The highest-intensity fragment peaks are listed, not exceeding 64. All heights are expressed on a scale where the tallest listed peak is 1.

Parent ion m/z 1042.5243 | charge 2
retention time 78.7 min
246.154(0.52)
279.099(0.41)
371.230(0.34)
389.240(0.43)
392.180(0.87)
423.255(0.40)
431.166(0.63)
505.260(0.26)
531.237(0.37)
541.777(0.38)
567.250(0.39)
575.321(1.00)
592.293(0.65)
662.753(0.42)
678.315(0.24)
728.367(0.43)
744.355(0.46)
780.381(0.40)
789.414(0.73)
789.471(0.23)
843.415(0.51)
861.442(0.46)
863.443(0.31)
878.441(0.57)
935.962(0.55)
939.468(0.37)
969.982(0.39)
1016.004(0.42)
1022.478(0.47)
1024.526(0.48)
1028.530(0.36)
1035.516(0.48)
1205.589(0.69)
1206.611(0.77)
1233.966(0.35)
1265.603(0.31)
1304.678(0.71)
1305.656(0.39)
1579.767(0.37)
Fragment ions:
389.240	y3
575.321	y4
789.414	y6
1205.589	y10
1304.678	y11
1579.767	y14
279.099	b2
392.180	b3
505.260	b4
592.293	b5
780.381	b7
371.230	y3-H2O
861.442	b8-H2O
Best candidate: DYLLSSTVSDTLDVWELK, probability 0.99
Precursor error: -1.0 ppm | Explained intensity: 39% | Bonds covered: 9 of 17 | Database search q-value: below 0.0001 | Residues the ladder does not order: D1-Y2, S6-T7, S9-L12, D13-V14, E16-K18

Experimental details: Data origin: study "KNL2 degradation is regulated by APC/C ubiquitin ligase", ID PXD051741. The material is from Arabidopsis thaliana. Sample details: extract: IgG bead affinity purification, in-gel tryptic digest. Protein digestion was performed with trypsin. The instrument used was maXis.